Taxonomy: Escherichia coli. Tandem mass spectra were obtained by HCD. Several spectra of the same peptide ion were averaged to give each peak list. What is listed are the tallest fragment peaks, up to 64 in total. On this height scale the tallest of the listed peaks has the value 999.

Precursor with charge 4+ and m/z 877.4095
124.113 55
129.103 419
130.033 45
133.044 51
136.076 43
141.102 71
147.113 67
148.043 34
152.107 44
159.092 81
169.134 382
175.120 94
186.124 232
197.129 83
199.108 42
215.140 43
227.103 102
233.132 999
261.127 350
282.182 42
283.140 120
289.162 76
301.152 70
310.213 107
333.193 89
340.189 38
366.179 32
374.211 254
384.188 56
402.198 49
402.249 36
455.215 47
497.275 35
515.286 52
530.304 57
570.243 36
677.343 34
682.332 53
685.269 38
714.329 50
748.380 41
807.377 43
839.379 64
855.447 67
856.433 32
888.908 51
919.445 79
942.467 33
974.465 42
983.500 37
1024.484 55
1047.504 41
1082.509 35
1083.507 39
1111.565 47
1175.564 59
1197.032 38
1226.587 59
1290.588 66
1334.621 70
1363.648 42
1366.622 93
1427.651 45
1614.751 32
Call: M[Oxidation]ILTDGKPEIDDDTGLVSYHDQQGNAM[Oxidation]QINR
Confidence in the match: near certain, 99%
Mods: oxidation on M1 and oxidation on M27
Monoisotopic mass: 3505.6090 Da
Explained intensity: 69%
Bonds covered: 18 of 30
Taxon: Escherichia coli
Residues the ladder does not order: M1-I2, T4-K7, P8-I10, T14-L16, S18-Y19, G24-N25
Fragment annotation: 136.076 (imm(Y)), 175.120 (y(1)), 186.124 (int(GK)), 197.129 (b(2)-CH4SO), 199.108 (int(PE-CO)), 215.140 (int(LT)), 227.103 (int(PE)), 233.132 (a(2)), 261.127 (b(2)), 289.162 (y(2)), 301.152 (int(DGK)), 310.213 (b(3)-CH4SO), 340.189 (int(PEI)), 366.179 (y(6)-NH3²⁺), 374.211 (b(3)), 402.198 (int(TDGK)), 402.249 (y(3)), 455.215 (int(PEID)), 530.304 (y(4)), 570.243 (int(PEIDD)), 677.343 (y(5)), 682.332 (y(12)-CH4SO²⁺), 685.269 (int(PEIDDD)), 714.329 (y(12)²⁺), 748.380 (y(6)), 807.377 (y(14)-CH4SO²⁺), 839.379 (y(14)²⁺), 855.447 (y(8)-CH4SO), 888.908 (y(15)²⁺), 919.445 (y(8)), 983.500 (b(9)-H2O), 1024.484 (y(18)²⁺), 1047.504 (y(9)), 1111.565 (y(10)-CH4SO), 1175.564 (y(10)), 1197.032 (y(21)²⁺), 1226.587 (y(11)-CH4SO), 1290.588 (y(11)), 1334.621 (y(24)-CH4SO²⁺), 1363.648 (y(12)-CH4SO), 1366.622 (y(24)²⁺), 1427.651 (y(12)), 1614.751 (y(29)-H2O²⁺)